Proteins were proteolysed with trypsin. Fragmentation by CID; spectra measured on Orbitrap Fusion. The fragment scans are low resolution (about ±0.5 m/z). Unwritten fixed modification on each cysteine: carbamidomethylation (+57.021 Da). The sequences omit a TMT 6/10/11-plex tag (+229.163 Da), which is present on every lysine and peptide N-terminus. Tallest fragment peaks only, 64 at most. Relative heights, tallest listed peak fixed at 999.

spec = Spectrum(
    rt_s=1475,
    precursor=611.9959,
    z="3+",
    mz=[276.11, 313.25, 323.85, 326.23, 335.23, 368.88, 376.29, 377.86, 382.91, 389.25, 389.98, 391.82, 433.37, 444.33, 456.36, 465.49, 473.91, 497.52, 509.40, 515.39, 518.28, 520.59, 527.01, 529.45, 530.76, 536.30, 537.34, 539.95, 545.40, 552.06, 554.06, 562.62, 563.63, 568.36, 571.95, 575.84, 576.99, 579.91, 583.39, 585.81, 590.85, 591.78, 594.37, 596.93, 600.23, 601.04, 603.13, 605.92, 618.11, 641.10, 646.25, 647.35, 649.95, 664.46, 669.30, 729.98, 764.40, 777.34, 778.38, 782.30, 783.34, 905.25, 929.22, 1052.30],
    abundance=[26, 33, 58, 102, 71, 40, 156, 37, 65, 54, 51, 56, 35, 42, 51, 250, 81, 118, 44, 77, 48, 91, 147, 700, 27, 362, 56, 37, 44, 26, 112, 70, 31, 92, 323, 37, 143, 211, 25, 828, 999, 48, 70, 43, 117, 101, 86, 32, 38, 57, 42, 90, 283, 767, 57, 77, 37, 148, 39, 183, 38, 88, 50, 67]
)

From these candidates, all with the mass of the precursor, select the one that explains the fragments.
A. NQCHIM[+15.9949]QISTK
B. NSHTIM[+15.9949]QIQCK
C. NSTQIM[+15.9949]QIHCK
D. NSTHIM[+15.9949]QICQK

NSHTIM[+15.9949]QIQCK, labeled B. Per candidate, the matched b and y ions number 3 for A, 20 for B, 4 for C and 17 for D.

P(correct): 0.99
Peak identities: 376.29 y1, 391.82 b5++, 465.49 b6++, 527.01 y6++, 529.45 b7++, 536.30 y2, 537.34 y2 M+1, 568.36 b3, 576.99 b8-H2O++, 583.39 y7++, 585.81 b8++, 647.35 y3-NH3, 649.95 b9++, 664.46 y3, 669.30 b4, 729.98 b10++, 777.34 y4, 778.38 y4 M+1, 782.30 b5, 783.34 b5 M+1